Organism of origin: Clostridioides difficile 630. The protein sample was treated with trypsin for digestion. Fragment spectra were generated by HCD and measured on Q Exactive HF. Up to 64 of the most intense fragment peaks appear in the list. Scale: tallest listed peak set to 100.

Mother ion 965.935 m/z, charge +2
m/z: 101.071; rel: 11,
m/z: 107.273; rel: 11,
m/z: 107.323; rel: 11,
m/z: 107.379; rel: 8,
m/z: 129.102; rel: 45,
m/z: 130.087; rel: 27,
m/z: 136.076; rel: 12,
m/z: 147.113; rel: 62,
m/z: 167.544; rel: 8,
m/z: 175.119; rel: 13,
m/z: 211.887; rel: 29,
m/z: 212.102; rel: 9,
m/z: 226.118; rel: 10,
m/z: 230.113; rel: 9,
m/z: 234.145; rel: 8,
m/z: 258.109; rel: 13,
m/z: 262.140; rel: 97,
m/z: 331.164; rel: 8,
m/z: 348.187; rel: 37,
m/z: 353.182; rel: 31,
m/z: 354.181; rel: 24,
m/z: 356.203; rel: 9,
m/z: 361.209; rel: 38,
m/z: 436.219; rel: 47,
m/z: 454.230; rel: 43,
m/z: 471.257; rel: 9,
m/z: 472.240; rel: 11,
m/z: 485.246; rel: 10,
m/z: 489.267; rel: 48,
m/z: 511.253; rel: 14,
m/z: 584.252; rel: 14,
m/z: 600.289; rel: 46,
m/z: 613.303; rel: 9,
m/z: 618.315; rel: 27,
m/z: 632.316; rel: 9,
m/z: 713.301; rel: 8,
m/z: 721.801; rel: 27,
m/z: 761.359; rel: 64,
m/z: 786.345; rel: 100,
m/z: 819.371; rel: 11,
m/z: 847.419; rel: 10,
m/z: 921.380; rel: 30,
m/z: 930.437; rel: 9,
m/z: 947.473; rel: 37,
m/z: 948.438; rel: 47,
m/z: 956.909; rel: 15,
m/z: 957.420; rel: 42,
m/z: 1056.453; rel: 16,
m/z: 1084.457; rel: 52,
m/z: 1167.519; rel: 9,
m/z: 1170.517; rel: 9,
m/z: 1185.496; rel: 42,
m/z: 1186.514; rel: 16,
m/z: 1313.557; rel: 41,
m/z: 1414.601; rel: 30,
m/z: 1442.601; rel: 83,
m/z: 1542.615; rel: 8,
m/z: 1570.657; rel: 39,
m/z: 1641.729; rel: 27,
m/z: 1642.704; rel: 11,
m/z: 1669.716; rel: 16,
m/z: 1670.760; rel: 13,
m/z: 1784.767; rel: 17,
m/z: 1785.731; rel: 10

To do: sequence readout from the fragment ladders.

Precursor m/z 965.935, charge 2+, neutral mass 1929.855 Da.

y ladder, read from the C-terminal end, beginning with water plus a proton (19.018):
y1 147.113: +128.095 = K
y2 262.140: +115.027 = D
y3 361.209: +99.069 = V
y4 489.267: +128.058 = Q
y5 618.315: +129.048 = E
y7 847.419: +229.104 = tentatively Q + T, order unknown
y9 1170.517: +323.098 = tentatively C(+57.02) + Y, order unknown
From the final y ion to the whole peptide (MH+): 760.35 = an open gap

b ions: N-terminus first, starting mass one proton (1.007):
b? 356.203: +355.196 = an open gap
b? 485.246: +129.043 = E
b? 632.316: +147.070 = F
b? 761.359: +129.043 = E
b? 921.380: +160.021 = C(+57.02)
b? 1084.457: +163.077 = Y
b? 1185.496: +101.039 = T
b? 1313.557: +128.061 = Q
b? 1442.601: +129.044 = E
b? 1570.657: +128.056 = Q
b? 1669.716: +99.059 = V
Whole peptide (MH+, less water) minus the last b ion: 243.14 = tentatively D + K, or R + S, order unknown

Combined: {355.196}EFEC[Carbamidomethyl]YTQEQVDK. These steps give only the mass of each gap.

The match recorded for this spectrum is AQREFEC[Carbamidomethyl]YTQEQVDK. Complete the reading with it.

355.196: AQR, 355.197 by calculation
Peptide mass: 1929.853 Da (calculated).

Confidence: secure, 99%
Ion assignments: y1 +K = 147.11, y2 +D = 262.14, y3 +V = 361.21, y4 +Q = 489.27, y5 +E = 618.32, y7 +TQ = 847.42, y9 +C[Carbamidomethyl]Y = 1170.52, b3 +AQR = 356.20, b4 +E = 485.25, b5 +F = 632.32, b6 +E = 761.36, b7 +C[Carbamidomethyl] = 921.38, b8 +Y = 1084.46, b9 +T = 1185.50, b10 +Q = 1313.56, b11 +E = 1442.60, b11^2+ = 721.80, b12 +Q = 1570.66, b13 +V = 1669.72, b14 +D = 1784.77, y1-18 = 129.10, y1-17 = 130.09, y4-18 = 471.26, y4-17 = 472.24, y5-18 = 600.29, b9-18^2+ = 584.25, b11-17^2+ = 713.30, a8 = 1056.45, a11 = 1414.60, a13 = 1641.73, prec-17^2+ = 957.42, int(TQ-18) = 212.10, int(TQ) = 230.11, int(QE) = 258.11, imm(Q) = 101.07, imm(Y) = 136.08